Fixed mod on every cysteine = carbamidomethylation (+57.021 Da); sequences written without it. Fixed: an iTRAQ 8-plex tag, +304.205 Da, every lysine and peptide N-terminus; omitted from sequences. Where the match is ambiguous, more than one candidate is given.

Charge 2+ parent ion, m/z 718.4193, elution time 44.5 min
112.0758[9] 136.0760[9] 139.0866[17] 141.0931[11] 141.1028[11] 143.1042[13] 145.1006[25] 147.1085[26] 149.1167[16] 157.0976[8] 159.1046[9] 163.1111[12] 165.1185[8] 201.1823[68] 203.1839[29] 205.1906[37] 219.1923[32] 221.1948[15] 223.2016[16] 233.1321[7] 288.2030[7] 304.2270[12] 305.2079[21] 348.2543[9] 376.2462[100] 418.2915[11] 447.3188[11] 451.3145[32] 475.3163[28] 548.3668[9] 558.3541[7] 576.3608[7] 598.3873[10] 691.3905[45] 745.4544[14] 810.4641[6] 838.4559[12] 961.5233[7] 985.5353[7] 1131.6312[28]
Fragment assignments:
451.3145 → y1
598.3873 → y2
745.4544 → y3
961.5233 → y5
376.2462 → b1
475.3163 → b2
576.3608 → b3
691.3905 → b4
838.4559 → b5
985.5353 → b6
558.3541 → b3-H2O
348.2543 → a1
447.3188 → a2
548.3668 → a3
810.4641 → a5
Matches:
1. AVTDFFK (confidence 0.99)
Modifications: only the fixed ones; Calculated mass: 1434.8332 Da; Share of listed intensity explained: 40%; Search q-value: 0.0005; Precursor neutral mass: 1434.824 Da; Residues whose order the peaks leave open: none

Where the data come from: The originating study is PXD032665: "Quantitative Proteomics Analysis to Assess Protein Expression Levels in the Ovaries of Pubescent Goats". The origin of the sample is Capra hircus. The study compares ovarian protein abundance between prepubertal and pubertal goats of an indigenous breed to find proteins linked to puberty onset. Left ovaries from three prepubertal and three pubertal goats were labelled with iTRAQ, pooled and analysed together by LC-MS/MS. Conditions of this sample: strain: Anhui white goat; material: ovary; itraq mix: prepubertal and pubertal ovaries. Protein digestion was performed with trypsin. Acquired on Q Exactive HF.